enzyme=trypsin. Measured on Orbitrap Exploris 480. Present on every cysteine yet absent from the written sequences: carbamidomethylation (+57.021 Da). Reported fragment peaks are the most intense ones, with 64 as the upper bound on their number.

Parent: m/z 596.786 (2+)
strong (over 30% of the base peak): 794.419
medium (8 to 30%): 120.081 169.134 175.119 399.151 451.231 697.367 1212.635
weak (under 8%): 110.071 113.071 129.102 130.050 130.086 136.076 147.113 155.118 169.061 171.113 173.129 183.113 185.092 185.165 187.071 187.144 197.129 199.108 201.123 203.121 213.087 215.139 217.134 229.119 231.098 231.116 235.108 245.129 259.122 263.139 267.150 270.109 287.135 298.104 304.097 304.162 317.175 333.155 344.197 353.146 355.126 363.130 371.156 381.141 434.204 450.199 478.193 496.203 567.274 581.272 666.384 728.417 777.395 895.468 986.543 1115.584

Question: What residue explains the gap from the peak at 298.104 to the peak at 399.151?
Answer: The peaks are 101.047 apart, matching threonine (T) with residue mass 101.048.

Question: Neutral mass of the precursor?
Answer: Subtract 1.00728 from the m/z and multiply the result by 2: 1191.557 Da.

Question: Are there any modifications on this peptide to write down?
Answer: Yes. Mods: cyclisation to pyroglutamate on the N-terminus.

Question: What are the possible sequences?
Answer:
- [-17.0265]-QGETPVFFER, probability 99%

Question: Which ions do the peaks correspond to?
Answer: 120.08 F immonium, 169.06 b2, 169.13 int. PV-CO, 171.11 int. TP-CO, 175.12 y1, 187.07 int. GE, 197.13 int. PV, 199.11 int. TP, 213.09 int. ET-H2O, 231.10 int. ET, 270.11 a3, 287.14 y2-NH3, 298.10 b3, 304.16 y2, 344.20 int. PVF, 371.16 a4, 381.14 b4-H2O, 399.15 b4, 434.20 y3-NH3, 451.23 y3, 478.19 b5-H2O, 496.20 b5, 581.27 y4-NH3, 697.37 y5, 777.40 y6-NH3, 794.42 y6, 895.47 y7

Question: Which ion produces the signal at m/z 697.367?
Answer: m/z 697.367 represents y5, namely the last 5 residues (VFFER), charge 1+.

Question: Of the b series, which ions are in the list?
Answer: b2, b3, b4 and b5.

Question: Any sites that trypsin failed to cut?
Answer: No.